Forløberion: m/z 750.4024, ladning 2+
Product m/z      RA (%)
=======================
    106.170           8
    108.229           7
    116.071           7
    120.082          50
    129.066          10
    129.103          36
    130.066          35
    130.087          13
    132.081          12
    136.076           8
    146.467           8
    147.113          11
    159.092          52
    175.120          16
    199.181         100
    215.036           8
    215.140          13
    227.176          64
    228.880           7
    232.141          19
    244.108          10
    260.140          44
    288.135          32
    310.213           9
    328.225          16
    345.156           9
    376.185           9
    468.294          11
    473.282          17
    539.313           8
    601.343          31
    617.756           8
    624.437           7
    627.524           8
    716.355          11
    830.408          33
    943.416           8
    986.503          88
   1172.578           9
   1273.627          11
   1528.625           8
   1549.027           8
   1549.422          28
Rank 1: ILTWGVNDQGALGR, firm
Formula: C66H106N20O20
Monoisotopic mass: 1498.7892 Da
Error: +0.7 ppm
Matched intensity: 65%
Bonds covered: 9 of 13
Protein: RCC1-like domain-containing protein (SMACR_00722, A0A8S9A1E7)
Position in protein: 256-269
Marked peaks: 199.18 -> a(2) | 986.50 -> y(10) | 227.18 -> b(2) | 159.09 -> imm W | 260.14 -> internal TW-28 | 830.41 -> y(8) | 288.14 -> internal TW | 601.34 -> y(6) | 232.14 -> y(2) | 473.28 -> y(5) | 175.12 -> y(1) | 328.23 -> b(3) | 215.14 -> internal LT | 1273.63 -> y(12) | 716.36 -> y(7) | 244.11 -> internal WG | 129.07 -> internal GA | 310.21 -> b(3)-18 | 1172.58 -> y(11) | 345.16 -> internal TWG

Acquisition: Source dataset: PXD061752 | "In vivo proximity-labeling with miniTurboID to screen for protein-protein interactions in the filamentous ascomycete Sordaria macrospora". Sample origin: Sordaria macrospora. Sample details: material: mycelium, biotin affinity-enriched proteins; medium: Biomalt maize medium. Peptides were generated by digestion with trypsin. Instrument for these spectra: Q Exactive HF. Charge deconvolution was applied to those fragments whose charge was readable.